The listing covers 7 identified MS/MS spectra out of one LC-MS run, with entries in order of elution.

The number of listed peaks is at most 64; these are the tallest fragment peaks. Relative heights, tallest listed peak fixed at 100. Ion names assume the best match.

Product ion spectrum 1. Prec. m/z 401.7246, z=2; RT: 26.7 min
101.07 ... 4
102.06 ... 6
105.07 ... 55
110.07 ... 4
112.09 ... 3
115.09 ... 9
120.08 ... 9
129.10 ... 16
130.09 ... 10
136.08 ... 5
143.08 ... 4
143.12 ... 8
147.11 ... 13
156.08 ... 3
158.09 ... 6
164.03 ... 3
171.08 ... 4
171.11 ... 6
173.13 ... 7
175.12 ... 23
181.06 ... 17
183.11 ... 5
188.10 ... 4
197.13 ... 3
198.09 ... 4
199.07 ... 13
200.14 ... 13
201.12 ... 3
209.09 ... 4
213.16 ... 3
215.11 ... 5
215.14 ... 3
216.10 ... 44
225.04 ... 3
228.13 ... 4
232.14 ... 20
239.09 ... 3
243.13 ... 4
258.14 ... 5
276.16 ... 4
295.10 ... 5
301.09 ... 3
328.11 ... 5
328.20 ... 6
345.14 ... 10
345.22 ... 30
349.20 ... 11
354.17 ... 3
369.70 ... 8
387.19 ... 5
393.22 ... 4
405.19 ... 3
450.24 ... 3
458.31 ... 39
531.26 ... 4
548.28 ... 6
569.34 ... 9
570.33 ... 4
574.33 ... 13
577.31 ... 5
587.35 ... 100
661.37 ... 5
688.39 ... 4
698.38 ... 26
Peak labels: 175.12 (y1) | 232.14 (y2) | 345.22 (y3) | 458.31 (y4) | 587.35 (y5) | 216.10 (b2) | 345.14 (b3) | 158.09 (y1-NH3) | 215.11 (y2-NH3) | 328.20 (y3-NH3) | 569.34 (y5-H2O) | 698.38 (y6-NH3) | 349.20 (y6-H2O 2+) | 198.09 (b2-H2O) | 199.07 (b2-NH3) | 328.11 (b3-NH3) | 188.10 (a2) | 143.12 (int LG-CO) | 171.11 (int LG) | 215.14 (int EI-CO) | 243.13 (int EI) | 101.07 (Imm-Q) | 102.06 (Imm-E) | 112.09 (Imm-R-NH3)
Top candidate: SQEILGR (confidence 99%)

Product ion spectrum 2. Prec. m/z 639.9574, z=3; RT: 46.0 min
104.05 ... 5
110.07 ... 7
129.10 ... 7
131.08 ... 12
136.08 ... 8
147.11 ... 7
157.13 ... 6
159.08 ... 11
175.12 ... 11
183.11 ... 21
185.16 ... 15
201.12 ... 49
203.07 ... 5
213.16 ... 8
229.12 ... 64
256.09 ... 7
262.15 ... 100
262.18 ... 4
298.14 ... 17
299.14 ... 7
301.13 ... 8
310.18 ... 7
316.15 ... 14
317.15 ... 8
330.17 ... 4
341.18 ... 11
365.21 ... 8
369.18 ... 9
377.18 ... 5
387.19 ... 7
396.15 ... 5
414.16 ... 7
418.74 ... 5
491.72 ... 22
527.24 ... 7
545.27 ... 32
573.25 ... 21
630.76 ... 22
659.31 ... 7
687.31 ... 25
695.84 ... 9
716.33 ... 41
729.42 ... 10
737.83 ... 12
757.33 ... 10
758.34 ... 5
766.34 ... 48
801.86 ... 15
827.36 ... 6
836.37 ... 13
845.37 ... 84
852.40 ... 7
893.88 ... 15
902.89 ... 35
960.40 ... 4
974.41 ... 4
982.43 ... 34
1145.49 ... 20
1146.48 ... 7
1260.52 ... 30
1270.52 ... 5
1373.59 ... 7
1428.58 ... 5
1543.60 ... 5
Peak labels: 175.12 (y1) | 262.15 (y2) | 377.18 (y3) | 659.31 (y6) | 716.33 (y7) | 845.37 (y8) | 982.43 (y9) | 491.72 (y9 2+) | 1145.49 (y10) | 573.25 (y10 2+) | 1260.52 (y11) | 630.76 (y11 2+) | 737.83 (y13 2+) | 766.34 (y14 2+) | 801.86 (y15 2+) | 902.89 (y17 2+) | 229.12 (b2) | 316.15 (b3) | 387.19 (b4) | 1373.59 (b13) | 687.31 (b13 2+) | 827.36 (y8-H2O) | 757.33 (y14-H2O 2+) | 836.37 (y16-H2O 2+) | 893.88 (y17-H2O 2+) | 298.14 (b3-H2O) | 369.18 (b4-H2O) | 527.24 (b6-H2O) | 201.12 (a2) | 131.08 (int SA-CO) | 159.08 (int SA) | 203.07 (int DS) | 301.13 (int YH) | 317.15 (int SAGT) | 330.17 (int TID) | 110.07 (Imm-H) | 136.08 (Imm-Y)
Top candidate: IDSAGTIDYHEGNPADSR (confidence 99%)

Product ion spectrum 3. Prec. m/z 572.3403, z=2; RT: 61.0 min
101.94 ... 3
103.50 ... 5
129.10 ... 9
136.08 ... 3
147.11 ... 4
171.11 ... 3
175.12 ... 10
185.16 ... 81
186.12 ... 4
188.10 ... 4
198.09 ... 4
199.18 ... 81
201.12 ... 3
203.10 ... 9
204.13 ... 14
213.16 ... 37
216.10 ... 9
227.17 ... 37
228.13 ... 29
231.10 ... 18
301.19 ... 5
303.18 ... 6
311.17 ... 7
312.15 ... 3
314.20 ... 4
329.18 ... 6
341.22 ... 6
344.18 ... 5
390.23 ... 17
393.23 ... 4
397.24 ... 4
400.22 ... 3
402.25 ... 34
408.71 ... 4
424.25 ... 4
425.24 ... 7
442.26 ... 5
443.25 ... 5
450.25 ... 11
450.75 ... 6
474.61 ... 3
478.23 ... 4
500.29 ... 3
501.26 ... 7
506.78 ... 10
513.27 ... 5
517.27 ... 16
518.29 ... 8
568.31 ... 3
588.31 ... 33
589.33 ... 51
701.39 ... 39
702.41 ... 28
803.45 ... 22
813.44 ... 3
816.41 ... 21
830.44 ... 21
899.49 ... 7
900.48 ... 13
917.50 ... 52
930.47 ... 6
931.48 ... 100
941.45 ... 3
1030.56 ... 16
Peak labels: 147.11 (y1) | 204.13 (y2) | 390.23 (y4) | 518.29 (y5) | 589.33 (y6) | 702.41 (y7) | 803.45 (y8) | 917.50 (y9) | 227.17 (b2) | 341.22 (b3) | 442.26 (b4) | 129.10 (y1-H2O) | 186.12 (y2-H2O) | 500.29 (y5-H2O) | 501.26 (y5-NH3) | 393.23 (y8-H2O 2+) | 899.49 (y9-H2O) | 900.48 (y9-NH3) | 450.25 (y9-H2O 2+) | 450.75 (y9-NH3 2+) | 424.25 (b4-H2O) | 425.24 (b4-NH3) | 199.18 (a2) | 311.17 (int LNT-H2O) | 329.18 (int LNT) | 400.22 (int NTLA)
Top candidate: LLNTLAQSVGK (confidence 99%)
Likely also present: IVTELADVGAR, 2+, precursor 572.32. Ions: 175.12 (y1) | 213.16 (b2) | 303.18 (y3) | 314.20 (b3) | 402.25 (y4) | 443.25 (b4) | 517.27 (y5) | 588.31 (y6) | 701.39 (y7) | 830.44 (y8) | 931.48 (y9)

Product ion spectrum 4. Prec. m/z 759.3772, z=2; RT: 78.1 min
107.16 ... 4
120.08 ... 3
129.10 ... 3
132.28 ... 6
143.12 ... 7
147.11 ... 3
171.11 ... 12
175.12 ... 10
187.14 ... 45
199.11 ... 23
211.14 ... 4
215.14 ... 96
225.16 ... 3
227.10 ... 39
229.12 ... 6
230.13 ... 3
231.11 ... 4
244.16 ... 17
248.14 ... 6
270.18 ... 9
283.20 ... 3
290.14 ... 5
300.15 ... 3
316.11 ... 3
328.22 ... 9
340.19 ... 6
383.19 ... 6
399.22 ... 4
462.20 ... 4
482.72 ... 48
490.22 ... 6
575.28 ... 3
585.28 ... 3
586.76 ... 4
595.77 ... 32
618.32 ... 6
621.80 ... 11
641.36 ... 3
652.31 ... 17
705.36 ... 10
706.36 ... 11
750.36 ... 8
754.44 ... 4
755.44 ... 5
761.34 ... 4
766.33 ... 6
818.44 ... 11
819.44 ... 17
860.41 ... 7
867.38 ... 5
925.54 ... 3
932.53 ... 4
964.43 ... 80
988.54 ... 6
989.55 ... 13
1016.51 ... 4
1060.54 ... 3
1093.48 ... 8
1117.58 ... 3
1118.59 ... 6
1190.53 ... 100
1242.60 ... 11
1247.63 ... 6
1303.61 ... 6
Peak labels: 175.12 (y1) | 290.14 (y2) | 490.22 (y4) | 766.33 (y6) | 867.38 (y7) | 964.43 (y8) | 482.72 (y8 2+) | 1093.48 (y9) | 1190.53 (y10) | 595.77 (y10 2+) | 1303.61 (y11) | 652.31 (y11 2+) | 215.14 (b2) | 328.22 (b3) | 586.76 (y10-H2O 2+) | 187.14 (a2) | 171.11 (int PT-CO) | 199.11 (int PT) | 211.14 (int LP) | 227.10 (int PE) | 316.11 (int AED) | 340.19 (int LPE) | 120.08 (Imm-F)
Top candidate: TLLPEPTFEAEDR (confidence 99%)
Likely also present: QFPEGVVDAAEEAR, 2+, precursor 759.36. Ions: 575.28 (y5) | 761.34 (y7) | 860.41 (y8) | 1242.60 (y12)

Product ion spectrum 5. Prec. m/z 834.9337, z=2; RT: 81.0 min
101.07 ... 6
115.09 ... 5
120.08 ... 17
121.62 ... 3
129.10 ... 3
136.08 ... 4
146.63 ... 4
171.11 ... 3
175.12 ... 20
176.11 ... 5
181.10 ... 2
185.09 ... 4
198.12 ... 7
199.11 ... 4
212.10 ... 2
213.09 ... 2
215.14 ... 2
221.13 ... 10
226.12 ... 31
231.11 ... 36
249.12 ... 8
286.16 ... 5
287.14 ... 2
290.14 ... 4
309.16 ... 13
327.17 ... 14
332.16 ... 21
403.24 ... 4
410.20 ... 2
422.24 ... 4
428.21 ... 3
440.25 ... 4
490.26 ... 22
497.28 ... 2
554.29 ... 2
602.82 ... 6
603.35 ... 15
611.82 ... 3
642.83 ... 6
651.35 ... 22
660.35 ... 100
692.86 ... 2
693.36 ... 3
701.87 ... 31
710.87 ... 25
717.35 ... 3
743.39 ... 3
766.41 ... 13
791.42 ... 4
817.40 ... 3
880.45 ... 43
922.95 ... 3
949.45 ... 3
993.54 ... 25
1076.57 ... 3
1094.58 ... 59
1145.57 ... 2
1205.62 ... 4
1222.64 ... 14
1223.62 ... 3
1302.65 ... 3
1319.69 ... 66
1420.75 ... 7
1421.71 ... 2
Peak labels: 175.12 (y1) | 290.14 (y2) | 490.26 (y4) | 603.35 (y5) | 766.41 (y6) | 880.45 (y7) | 993.54 (y8) | 1094.58 (y9) | 1222.64 (y10) | 611.82 (y10 2+) | 1319.69 (y11) | 660.35 (y11 2+) | 1420.75 (y12) | 710.87 (y12 2+) | 249.12 (b2) | 1076.57 (y9-H2O) | 1205.62 (y10-NH3) | 602.82 (y10-H2O 2+) | 651.35 (y11-H2O 2+) | 701.87 (y12-H2O 2+) | 231.11 (b2-H2O) | 332.16 (b3-H2O) | 221.13 (a2) | 171.11 (int TP-CO) | 181.10 (int TP-H2O) | 198.12 (int PQ-CO) | 199.11 (int TP) | 215.14 (int TI) | 226.12 (int PQ) | 309.16 (int TPQ-H2O) | 327.17 (int TPQ) | 428.21 (int TTPQ) | 717.35 (int PQTINY) | 101.07 (Imm-Q) | 120.08 (Imm-F) | 136.08 (Imm-Y)
Top candidate: FTTPQTINYISLDR (confidence 99%)

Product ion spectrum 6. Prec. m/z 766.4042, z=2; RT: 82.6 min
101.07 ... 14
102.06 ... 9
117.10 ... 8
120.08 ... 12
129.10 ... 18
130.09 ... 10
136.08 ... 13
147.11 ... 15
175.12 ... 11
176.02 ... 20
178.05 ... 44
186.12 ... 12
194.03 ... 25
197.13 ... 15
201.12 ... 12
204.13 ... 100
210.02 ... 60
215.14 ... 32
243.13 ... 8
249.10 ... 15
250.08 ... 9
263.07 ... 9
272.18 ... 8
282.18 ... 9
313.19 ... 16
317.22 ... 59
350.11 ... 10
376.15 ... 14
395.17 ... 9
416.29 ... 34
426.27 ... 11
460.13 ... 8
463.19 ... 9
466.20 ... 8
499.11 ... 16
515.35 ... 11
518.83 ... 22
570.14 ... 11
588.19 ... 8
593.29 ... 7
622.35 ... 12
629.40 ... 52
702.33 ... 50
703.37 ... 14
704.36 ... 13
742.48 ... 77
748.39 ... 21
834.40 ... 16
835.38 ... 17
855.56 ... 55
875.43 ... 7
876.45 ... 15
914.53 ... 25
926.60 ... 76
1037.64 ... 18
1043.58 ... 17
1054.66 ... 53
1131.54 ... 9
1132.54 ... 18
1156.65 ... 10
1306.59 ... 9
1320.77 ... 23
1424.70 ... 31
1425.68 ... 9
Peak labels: 147.11 (y1) | 317.22 (y3) | 914.53 (y9) | 1043.58 (y10) | 1156.65 (y11) | 376.15 (b3) | 129.10 (y1-H2O) | 130.09 (y1-NH3) | 201.12 (a2) | 101.07 (Imm-Q) | 102.06 (Imm-E)
Top candidate: IDM(ox)LEGLEQIGGIK (confidence 90%)

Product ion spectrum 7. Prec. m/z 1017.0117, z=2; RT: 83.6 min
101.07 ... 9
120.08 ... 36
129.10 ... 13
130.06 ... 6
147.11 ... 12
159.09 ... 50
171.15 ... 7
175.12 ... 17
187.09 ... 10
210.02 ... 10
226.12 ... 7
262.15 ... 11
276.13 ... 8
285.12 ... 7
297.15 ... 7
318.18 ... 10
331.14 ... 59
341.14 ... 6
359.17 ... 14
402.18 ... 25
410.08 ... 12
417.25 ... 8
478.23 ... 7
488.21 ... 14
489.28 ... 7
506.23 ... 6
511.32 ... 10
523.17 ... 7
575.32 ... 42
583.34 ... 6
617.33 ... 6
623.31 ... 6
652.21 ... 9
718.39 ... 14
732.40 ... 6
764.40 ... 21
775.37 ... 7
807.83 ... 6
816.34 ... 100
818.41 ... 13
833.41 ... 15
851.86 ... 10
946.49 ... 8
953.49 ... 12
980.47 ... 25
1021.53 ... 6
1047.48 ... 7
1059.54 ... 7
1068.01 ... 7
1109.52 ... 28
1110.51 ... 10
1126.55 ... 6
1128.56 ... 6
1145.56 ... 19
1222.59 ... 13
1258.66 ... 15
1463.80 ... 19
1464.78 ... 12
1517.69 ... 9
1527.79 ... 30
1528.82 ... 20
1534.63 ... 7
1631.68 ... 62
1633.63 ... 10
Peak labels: 147.11 (y1) | 575.32 (y5) | 818.41 (y7) | 946.49 (y8) | 1145.56 (y10) | 1258.66 (y11) | 1527.79 (y14) | 764.40 (y14 2+) | 276.13 (b3) | 506.23 (b5) | 775.37 (b8) | 129.10 (y1-H2O) | 511.32 (y5-CH4SO) | 1128.56 (y10-NH3) | 1463.80 (y14-CH4SO) | 732.40 (y14-CH4SO 2+) | 359.17 (b4-H2O) | 488.21 (b5-H2O) | 101.07 (a2) | 478.23 (a5) | 120.08 (Imm-F) | 159.09 (Imm-W)
Top candidate: AGFTEPTAIQAQGWPM(ox)ALK (confidence 90%)

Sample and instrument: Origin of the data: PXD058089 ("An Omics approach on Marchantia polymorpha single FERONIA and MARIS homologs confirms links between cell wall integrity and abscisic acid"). The sample derives from Marchantia polymorpha. Sample details: run type: fraction series; material: thallus with rhizoids; pooled conditions: Tak-1, Tak-2, Mpfer-1, Mpmri-1; extract: strong cation exchange fractionation; fraction: SCX fraction 6. For digestion, trypsin was used. Instrument and fragmentation method: Q Exactive Plus, HCD.